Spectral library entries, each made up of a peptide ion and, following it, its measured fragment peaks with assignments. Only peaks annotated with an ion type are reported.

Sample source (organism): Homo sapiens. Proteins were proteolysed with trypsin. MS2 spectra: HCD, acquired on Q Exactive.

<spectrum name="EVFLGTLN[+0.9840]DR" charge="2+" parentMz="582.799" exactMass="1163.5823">
<m_z>102.054 120.081 175.119 201.123 229.118 290.146 358.176 376.184 405.171 676.323 789.406 936.473</m_z>
<intensity>6 100 29 55 34 65 11 8 9 46 16 20</intensity>
<ion>"a1" "imm. F" "y1" "a2" "b2" "y2" "b3-18" "b3" "y3" "y6" "y7" "y8"</ion>
</spectrum>
How sure: 0.99